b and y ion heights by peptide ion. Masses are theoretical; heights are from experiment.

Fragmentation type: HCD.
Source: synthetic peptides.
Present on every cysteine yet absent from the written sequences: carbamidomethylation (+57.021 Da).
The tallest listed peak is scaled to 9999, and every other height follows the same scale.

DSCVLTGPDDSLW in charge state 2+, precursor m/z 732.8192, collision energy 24
205.097|9999 = y1+
318.181|1600 = y2+
363.097|2600 = b3+
462.165|4499 = b4+
575.249|3300 = b5+
676.297|3701 = b6+
789.341|6601 = y7+
890.389|4699 = y8+
1003.473|2500 = y9+
1060.425|400 = b10+
1147.457|1400 = b11+
1260.541|1300 = b12+

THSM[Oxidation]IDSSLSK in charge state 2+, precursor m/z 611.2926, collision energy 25
147.113|800 = y1+
234.145|1700 = y2+
239.114|9999 = b2+
326.146|1000 = b3+
347.229|200 = y3+
434.261|200 = y4+
473.181|500 = b4+
521.293|1500 = y5+
538.240|200 = b10++
560.769|3401 = y10++
586.265|500 = b5+
636.320|800 = y6+
701.292|1100 = b6+
749.404|700 = y7+
788.324|200 = b7+
875.356|300 = b8+
896.439|1200 = y8+
983.471|8500 = y9+
988.440|600 = b9+
1075.472|500 = b10+

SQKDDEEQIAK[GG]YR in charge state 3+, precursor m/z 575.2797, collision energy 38
175.119|1700 = y1+
216.098|400 = b2+
230.114|400 = b4++
326.182|600 = y4++
338.182|1999 = y2+
344.193|500 = b3+
416.670|200 = b7++
459.220|900 = b4+
574.247|1800 = b5+
580.320|3798 = y3+
651.357|9999 = y4+
703.289|2199 = b6+
764.441|4199 = y5+
775.360|800 = b12++
832.332|1899 = b7+
892.500|1000 = y6+
960.391|1600 = b8+

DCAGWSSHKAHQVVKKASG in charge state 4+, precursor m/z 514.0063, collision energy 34
163.071|900 = y2+
234.108|200 = y3+
276.065|3601 = b2+
347.102|400 = b3+
362.203|1100 = y4+
404.123|200 = b4+
408.751|600 = y8++
430.586|400 = y12+++
459.597|300 = y13+++
477.280|600 = y9++
488.607|2199 = y14+++
490.298|900 = y5+
512.799|700 = y10++
550.634|1999 = y15+++
569.641|7402 = y16+++
576.846|1100 = y11++
589.367|1400 = y6+
593.320|9999 = y17+++
645.375|1000 = y12++
646.664|300 = y18+++
688.435|1000 = y7+
688.891|1500 = y13++
732.408|3999 = y14++
816.494|500 = y8+
825.447|500 = y15++
853.958|300 = y16++
1024.590|100 = y10+

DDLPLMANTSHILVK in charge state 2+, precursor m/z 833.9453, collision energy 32
147.113|2099 = y1+
231.061|1800 = b2+
246.181|1000 = y2+
344.145|1800 = b3+
359.265|1500 = y3+
441.198|2600 = b4+
472.349|600 = y4+
554.282|1000 = b5+
557.308|1500 = y10++
609.408|600 = y5+
613.850|600 = y11++
662.376|9999 = y12++
685.323|400 = b6+
718.918|1200 = y13++
756.360|500 = b7+
797.488|1100 = y7+
911.531|2600 = y8+
982.568|5400 = y9+
1113.609|4299 = y10+
1226.693|1899 = y11+
1308.625|500 = b12+
1323.745|3999 = y12+
1421.709|500 = b13+
1520.778|500 = b14+

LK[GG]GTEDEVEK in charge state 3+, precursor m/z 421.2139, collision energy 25
147.113|2700 = y1+
178.618|300 = b2++
188.116|200 = y3++
207.129|100 = b3++
257.653|500 = b4++
276.155|3401 = y2+
310.150|1200 = y5++
322.174|700 = b5++
356.229|1100 = b2+
374.672|100 = y6++
375.224|5600 = y3+
379.688|700 = b6++
413.251|500 = b3+
425.195|300 = y7++
444.209|300 = b7++
504.266|4299 = y4+
514.298|2199 = b4+
574.775|2700 = y9++
619.293|9999 = y5+
643.341|1600 = b5+
748.336|3798 = y6+
758.368|1899 = b6+
849.384|400 = y7+
887.411|1000 = b7+
906.405|2700 = y8+
986.479|100 = b8+

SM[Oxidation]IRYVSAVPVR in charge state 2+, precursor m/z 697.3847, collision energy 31
175.119|9999 = y1+
235.075|2099 = b2+
274.187|400 = y2+
371.240|3999 = y3+
470.309|1100 = y4+
504.260|700 = b4+
541.346|600 = y5+
580.351|1700 = y10++
628.378|3000 = y6+
727.446|1999 = y7+
890.509|3200 = y8+
924.461|1100 = b8+
1023.529|5097 = b9+
1219.650|1899 = b11+